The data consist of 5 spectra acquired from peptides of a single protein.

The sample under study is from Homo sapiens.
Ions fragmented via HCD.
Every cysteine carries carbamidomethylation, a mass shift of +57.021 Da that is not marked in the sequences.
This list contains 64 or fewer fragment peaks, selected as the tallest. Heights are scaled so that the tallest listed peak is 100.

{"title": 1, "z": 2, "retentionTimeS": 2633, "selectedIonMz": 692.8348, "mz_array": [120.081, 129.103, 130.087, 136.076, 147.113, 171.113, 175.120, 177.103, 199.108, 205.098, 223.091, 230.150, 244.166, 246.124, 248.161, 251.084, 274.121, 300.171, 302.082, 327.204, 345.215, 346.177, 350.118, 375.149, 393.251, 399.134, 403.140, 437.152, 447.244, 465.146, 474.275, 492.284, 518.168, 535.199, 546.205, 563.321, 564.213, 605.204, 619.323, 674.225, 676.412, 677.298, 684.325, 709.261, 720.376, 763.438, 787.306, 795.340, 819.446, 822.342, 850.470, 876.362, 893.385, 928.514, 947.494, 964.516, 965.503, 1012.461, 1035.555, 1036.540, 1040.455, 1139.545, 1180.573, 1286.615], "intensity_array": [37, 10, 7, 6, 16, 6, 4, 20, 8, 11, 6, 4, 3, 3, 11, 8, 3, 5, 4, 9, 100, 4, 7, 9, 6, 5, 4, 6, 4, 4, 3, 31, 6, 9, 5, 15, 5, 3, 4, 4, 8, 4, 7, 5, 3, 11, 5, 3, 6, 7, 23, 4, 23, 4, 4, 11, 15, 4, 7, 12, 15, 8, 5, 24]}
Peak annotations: 120.08 (F immonium), 129.10 (y1-H2O), 130.09 (y1-NH3), 147.11 (y1), 171.11 (int(PT-CO)), 199.11 (int(PT)), 230.15 (y2-H2O), 248.16 (y2), 327.20 (y3-H2O), 345.22 (y3), 346.18 (int(FPT)), 350.12 (b2), 474.28 (y4-H2O), 492.28 (y4), 518.17 (b4-NH3), 535.20 (b4), 563.32 (y5), 605.20 (b5-NH3), 676.41 (y6), 684.33 (parent-NH3^2), 709.26 (b6), 763.44 (y7), 822.34 (b7), 850.47 (y8), 876.36 (b8-NH3), 893.39 (b8), 947.49 (y9-NH3), 964.52 (y9), 1012.46 (a9), 1035.56 (y10), 1040.46 (b9)
Match: (ac)-FCANSSLAFPTK, probability 99%

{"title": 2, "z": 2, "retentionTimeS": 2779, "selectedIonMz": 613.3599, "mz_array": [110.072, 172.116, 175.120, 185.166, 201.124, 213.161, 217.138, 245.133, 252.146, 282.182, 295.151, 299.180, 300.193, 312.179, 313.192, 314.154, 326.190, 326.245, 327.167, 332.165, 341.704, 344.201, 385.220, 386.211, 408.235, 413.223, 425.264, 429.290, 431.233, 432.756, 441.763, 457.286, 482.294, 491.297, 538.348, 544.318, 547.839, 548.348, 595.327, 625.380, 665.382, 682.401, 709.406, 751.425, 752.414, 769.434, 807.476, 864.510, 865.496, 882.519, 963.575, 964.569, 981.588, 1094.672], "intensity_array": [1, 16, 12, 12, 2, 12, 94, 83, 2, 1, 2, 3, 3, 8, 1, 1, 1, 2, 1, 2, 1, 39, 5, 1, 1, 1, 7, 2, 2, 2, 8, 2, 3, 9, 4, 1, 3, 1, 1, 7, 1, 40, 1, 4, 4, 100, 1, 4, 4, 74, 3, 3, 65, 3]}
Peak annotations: 110.07 (H immonium), 175.12 (y1), 185.17 (int(IV-CO)), 201.12 (int(LS)), 213.16 (int(IV)), 217.14 (a2), 245.13 (b2), 282.18 (int(VLS-H2O)), 295.15 (y2-NH3), 300.19 (int(VLS)), 312.18 (y2), 313.19 (y5^2), 326.19 (b3-H2O), 326.25 (int(IVL)), 341.70 (y6^2), 344.20 (b3), 385.22 (y7^2), 408.24 (y3-NH3), 425.26 (y3), 429.29 (a4), 432.76 (y8-H2O^2), 441.76 (y8^2), 457.29 (b4), 482.29 (y9-H2O^2), 491.30 (y9^2), 538.35 (y4), 544.32 (b5), 547.84 (y10^2), 625.38 (y5), 682.40 (y6), 751.43 (y7-H2O), 752.41 (y7-NH3), 769.43 (y7), 864.51 (y8-H2O), 865.50 (y8-NH3), 882.52 (y8), 963.58 (y9-H2O), 964.57 (y9-NH3), 981.59 (y9), 1094.67 (y10)
Match: MIVLSGSLLHR, probability 99%

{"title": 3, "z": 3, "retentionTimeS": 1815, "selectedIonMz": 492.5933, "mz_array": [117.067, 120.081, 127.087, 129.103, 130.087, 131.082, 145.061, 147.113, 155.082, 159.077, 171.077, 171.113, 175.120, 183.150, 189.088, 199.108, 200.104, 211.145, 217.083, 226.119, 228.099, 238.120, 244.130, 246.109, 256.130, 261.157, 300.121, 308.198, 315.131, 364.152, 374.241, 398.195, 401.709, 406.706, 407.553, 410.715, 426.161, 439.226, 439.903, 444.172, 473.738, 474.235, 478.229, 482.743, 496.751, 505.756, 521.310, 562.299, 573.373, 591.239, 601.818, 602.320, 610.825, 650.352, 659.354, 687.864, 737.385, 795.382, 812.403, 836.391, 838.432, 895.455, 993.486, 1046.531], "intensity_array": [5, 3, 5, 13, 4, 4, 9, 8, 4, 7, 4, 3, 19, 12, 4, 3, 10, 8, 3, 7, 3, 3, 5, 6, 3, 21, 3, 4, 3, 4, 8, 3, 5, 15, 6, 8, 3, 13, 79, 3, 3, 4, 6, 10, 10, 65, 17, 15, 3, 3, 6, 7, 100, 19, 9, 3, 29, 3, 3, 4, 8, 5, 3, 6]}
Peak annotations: 127.09 (int(GP-CO)), 131.08 (a2), 155.08 (int(GP)), 159.08 (b2), 171.11 (int(PT-CO)), 175.12 (y1), 183.15 (int(PL-CO)), 199.11 (int(PT)), 211.15 (int(PL)), 238.12 (b3-H2O), 256.13 (b3), 308.20 (int(PPL)), 398.20 (y7-NH3^2), 406.71 (y7^2), 407.55 (y11^3), 439.90 (y12^3), 496.75 (y9-H2O^2), 505.76 (y9^2), 562.30 (y10^2), 601.82 (y11-H2O^2), 602.32 (y11-H2O^2 isotope), 610.83 (y11^2), 650.35 (y12-H2O^2), 659.35 (y12^2), 687.86 (y13^2), 795.38 (y7-NH3), 812.40 (y7), 993.49 (y9-NH3)
Match: TGPPLPTPGPDRDR, probability 99%

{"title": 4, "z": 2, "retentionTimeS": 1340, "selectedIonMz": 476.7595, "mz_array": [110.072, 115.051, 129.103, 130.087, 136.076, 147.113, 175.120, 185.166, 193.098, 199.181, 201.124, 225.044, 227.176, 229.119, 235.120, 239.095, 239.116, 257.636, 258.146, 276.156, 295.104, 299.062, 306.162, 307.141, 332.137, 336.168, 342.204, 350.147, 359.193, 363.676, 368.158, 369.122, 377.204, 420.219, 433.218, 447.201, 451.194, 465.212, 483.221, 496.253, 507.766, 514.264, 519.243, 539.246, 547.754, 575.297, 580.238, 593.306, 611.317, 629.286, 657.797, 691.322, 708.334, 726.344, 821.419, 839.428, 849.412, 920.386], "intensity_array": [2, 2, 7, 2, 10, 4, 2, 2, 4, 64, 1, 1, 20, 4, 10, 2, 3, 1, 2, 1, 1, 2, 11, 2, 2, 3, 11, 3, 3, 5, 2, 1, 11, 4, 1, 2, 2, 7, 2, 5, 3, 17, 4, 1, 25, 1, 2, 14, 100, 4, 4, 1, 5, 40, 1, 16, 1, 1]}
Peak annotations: 110.07 (H immonium), 129.10 (y1-H2O), 130.09 (y1-NH3), 147.11 (y1), 199.18 (a2), 201.12 (int(LD-CO)), 227.18 (b2), 229.12 (int(LD)), 235.12 (int(PH)), 239.12 (int(HT)), 257.64 (y4^2), 258.15 (y2-H2O), 276.16 (y2), 306.16 (y5^2), 336.17 (int(PHT)), 342.20 (b3), 350.15 (int(DPH)), 359.19 (y3-H2O), 363.68 (y6^2), 368.16 (int(HTE)), 377.20 (y3), 420.22 (y7^2), 451.19 (int(DPHT)), 465.21 (int(PHTE)), 496.25 (y4-H2O), 514.26 (y4), 593.31 (y5-H2O), 611.32 (y5), 708.33 (y6-H2O), 726.34 (y6), 821.42 (y7-H2O), 839.43 (y7)
Match: LLDPHTEK, probability 99%

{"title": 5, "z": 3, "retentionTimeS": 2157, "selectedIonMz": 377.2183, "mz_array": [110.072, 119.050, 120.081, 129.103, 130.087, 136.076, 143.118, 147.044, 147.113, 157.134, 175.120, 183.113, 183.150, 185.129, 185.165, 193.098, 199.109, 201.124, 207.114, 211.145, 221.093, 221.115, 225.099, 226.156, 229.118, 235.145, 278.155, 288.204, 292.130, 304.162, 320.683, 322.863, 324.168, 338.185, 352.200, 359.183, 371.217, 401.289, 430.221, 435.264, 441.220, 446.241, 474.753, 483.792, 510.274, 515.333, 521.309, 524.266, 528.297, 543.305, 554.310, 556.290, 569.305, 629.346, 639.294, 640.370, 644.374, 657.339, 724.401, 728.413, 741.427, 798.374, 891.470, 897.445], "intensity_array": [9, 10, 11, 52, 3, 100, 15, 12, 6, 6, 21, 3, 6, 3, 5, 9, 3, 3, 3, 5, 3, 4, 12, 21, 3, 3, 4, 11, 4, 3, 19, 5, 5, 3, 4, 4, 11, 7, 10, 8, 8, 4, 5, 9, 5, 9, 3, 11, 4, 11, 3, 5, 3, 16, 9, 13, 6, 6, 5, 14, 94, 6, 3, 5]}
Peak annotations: 136.08 (Y immonium), 175.12 (y1), 226.16 (int(PK)), 288.20 (y2), 322.86 (y8^3), 371.22 (y6^2), 401.29 (y3), 435.26 (y7^2), 483.79 (y8^2), 515.33 (y4), 644.37 (y5), 724.40 (y6-NH3), 741.43 (y6)
Match: YPKPENLLR, probability 99%

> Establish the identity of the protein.
Carbohydrate sulfotransferase 12 (CHST12, Q9NRB3).

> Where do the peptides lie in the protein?
TGPPLPTPGPDRDR (45-58), FCANSSLAFPTK (131-142), MIVLSGSLLHR (182-192), LLDPHTEK (307-314), YPKPENLLR (405-413).

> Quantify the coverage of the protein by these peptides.
A total of 54 of 414 residues (13%).